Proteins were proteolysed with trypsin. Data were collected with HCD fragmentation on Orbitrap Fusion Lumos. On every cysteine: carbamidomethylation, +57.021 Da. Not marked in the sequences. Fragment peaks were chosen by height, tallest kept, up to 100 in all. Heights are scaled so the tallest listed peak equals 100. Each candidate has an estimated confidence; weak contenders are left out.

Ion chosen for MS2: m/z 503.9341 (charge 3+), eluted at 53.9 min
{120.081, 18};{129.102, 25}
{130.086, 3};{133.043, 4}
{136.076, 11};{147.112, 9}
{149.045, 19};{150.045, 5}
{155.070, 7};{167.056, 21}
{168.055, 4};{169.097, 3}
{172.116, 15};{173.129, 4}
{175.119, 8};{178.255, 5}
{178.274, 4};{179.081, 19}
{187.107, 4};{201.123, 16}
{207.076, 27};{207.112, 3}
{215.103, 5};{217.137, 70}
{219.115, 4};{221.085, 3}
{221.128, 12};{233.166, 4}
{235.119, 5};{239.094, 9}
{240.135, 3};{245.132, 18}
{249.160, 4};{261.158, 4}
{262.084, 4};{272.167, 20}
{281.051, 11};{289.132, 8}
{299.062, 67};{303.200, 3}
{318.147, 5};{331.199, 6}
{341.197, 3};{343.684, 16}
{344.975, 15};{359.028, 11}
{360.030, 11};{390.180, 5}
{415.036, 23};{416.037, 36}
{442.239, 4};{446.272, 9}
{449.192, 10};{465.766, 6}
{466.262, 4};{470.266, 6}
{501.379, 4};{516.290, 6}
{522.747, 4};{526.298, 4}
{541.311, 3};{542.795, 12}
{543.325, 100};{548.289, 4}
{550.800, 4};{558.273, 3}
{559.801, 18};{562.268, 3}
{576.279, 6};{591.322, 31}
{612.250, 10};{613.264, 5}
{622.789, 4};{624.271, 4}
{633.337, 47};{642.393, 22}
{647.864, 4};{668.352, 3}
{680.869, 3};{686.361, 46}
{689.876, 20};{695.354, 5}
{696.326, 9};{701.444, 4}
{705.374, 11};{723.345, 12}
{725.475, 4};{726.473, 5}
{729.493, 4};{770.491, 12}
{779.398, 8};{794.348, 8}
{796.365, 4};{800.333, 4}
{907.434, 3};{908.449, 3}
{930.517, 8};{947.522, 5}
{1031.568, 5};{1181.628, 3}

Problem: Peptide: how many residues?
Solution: It has 13 residues.

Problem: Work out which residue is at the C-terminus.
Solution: R, arginine.

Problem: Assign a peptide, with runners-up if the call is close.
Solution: MLFSTCKVPGITR - near certain, 99%

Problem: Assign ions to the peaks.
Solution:
immonium F	120.081
immonium C(cam)	133.043
y1	175.119
a2	217.137
b2	245.132
y5^2	272.167
int(TCK)	390.180
y4	446.272
y8^2	465.766
y9^2	516.290
y5-17	526.298
y5	543.325
y10-18^2	550.800
y10^2	559.801
b5-18	562.268
y11^2	633.337
y6	642.393
b12^2	668.352
y12-18^2	680.869
y12^2	689.876
y7	770.491
y8	930.517
y9	1031.568

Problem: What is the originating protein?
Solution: Peroxisomal carnitine O-octanoyltransferase (Crot, Q9DC50), residues 161 to 173.

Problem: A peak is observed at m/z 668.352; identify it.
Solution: m/z 668.352: b12^2, the first 12 residues (MLFSTCKVPGIT), charge 2+.

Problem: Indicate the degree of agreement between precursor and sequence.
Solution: The error is -2.6 ppm relative to the theoretical m/z of 503.9354.

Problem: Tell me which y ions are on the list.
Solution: y1, y4, y5, y6, y7, y8, y9, y10, y11 and y12.